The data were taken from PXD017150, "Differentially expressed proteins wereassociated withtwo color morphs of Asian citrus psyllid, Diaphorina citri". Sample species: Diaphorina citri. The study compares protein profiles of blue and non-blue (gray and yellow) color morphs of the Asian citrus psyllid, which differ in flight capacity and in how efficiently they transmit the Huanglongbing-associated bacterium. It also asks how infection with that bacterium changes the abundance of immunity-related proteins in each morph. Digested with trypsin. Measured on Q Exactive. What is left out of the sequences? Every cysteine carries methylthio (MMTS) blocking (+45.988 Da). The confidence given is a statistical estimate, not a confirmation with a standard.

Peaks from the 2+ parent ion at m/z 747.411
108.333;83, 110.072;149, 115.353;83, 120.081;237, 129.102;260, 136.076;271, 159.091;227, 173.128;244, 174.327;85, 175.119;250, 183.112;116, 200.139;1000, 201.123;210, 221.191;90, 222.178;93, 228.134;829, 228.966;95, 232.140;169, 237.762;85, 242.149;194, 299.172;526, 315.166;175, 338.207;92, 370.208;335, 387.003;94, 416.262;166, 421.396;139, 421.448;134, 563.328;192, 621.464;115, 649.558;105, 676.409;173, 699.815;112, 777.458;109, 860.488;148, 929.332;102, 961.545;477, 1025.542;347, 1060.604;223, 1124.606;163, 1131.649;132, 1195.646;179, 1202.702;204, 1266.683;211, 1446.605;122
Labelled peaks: {"y1+": 175.119, "y2+": 232.140, "y4+": 416.262, "y5+": 563.328, "y6+": 676.409, "y7+": 777.458, "y9+": 1025.542, "y10+": 1124.606, "y11+": 1195.646, "y12+": 1266.683, "b2+": 228.134, "b3+": 299.172, "b4+": 370.208, "y9-CH4SO+": 961.545, "y11-CH4SO+": 1131.649, "a2+": 200.139, "internal VT-CO": 173.128, "internal VT-H2O": 183.112, "internal VT": 201.123, "internal AAV": 242.149, "immonium F": 120.081}
Best candidate: NIAAVTM[Oxidation]TIFALGR
Reliability: high
Mods: oxidation on M7
Share of listed intensity explained: 66%
Cleavages seen: 10 of 13
Protein match: LOW QUALITY PROTEIN: muscle-specific protein 20-like (LOC103519993, A0A3Q0JF18)
Residues the ladder does not order: N1-I2, T6-M7, A11-L12